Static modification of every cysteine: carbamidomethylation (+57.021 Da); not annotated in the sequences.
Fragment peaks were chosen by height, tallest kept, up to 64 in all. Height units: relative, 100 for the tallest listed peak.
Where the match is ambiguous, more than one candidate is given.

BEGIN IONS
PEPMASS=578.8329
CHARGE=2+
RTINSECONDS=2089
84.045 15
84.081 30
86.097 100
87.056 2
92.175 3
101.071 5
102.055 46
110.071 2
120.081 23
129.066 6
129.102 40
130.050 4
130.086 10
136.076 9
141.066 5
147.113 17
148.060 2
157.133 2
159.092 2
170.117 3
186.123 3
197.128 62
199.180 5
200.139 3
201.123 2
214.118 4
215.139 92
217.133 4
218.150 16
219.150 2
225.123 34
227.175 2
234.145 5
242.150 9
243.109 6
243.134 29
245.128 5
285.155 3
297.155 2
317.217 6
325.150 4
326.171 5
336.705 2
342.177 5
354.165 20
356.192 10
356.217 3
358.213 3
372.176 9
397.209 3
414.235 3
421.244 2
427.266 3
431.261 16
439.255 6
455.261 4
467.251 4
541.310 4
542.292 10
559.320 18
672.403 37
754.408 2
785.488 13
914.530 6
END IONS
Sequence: ELEILQNVAK
Chance of being right: 99%
Other candidates: none in contention
PTMs: none
Formula: C51H89N13O17
Theoretical neutral mass: 1155.6499 Da
Precursor mass error: +1.1 ppm
Intensity explained: 78%
Protein: Nitrate/nitrite response regulator protein NarP (narP, B6EJS3)
Protein positions: 150-159
Measured neutral mass: 1155.651 Da
Residues the ladder does not order: E1-L2
Peak annotations: y1 147.113; y2 218.150; y3 317.217; y4 431.261; y5 559.320; y6 672.403; y6++ 336.705; y7 785.488; y8 914.530; b2 243.134; b3 372.176; y1-H2O 129.102; y1-NH3 130.086; y2-H2O 200.139; y2-NH3 201.123; y4-NH3 414.235; y5-NH3 542.292; b2-H2O 225.123; b3-H2O 354.165; b4-H2O 467.251; a1 102.055; a2 215.139; int(NV-CO) 186.123; int(IL-CO) 199.180; int(NV) 214.118; int(IL) 227.175; int(LQ) 242.150; int(QN) 243.109; int(NVA) 285.155; int(QNV) 342.177; int(LQN) 356.192; int(LEI) 356.217; int(LQNV) 455.261; imm E-H2O 84.045; imm K-NH3 84.081; imm L/I 86.097; imm N 87.056; imm Q 101.071

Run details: The origin of the sample is Aliivibrio salmonicida LFI1238. Experimental condition: strain: LFI1238; medium: minimal medium with 1% beta-chitin as sole carbon source; time: mid-exponential phase. Digestion of the proteins employed trypsin. Measured on Q Exactive (HCD).